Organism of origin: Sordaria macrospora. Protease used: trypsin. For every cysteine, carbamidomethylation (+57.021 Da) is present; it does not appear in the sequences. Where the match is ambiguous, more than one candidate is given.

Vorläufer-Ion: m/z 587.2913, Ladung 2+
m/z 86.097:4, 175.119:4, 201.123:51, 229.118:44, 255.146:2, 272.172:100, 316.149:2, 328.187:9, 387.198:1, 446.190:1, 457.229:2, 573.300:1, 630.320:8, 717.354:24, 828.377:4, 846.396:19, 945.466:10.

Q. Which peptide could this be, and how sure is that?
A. DIVESGSVDPR [firm]

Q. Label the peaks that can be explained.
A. 86.097 [immonium L/I] | 175.119 [y1] | 201.123 [a2] | 229.118 [b2] | 255.146 [y2-NH3] | 272.172 [y2] | 316.149 [int(VES)] | 328.187 [b3] | 387.198 [y3] | 457.229 [b4] | 573.300 [y5] | 630.320 [y6] | 717.354 [y7] | 828.377 [y8-H2O] | 846.396 [y8] | 945.466 [y9]

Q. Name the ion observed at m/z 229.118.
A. That's b2 at m/z 229.118, in other words the first 2 residues (DI), charge 1+.

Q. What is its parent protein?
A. Maintenance of telomere capping protein 1 (SMACR_00555, A0A8S9A306), residues 519 to 529.

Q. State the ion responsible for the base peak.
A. m/z 272.172 is labelled y2, which refers to the last 2 residues (PR), charge 1+.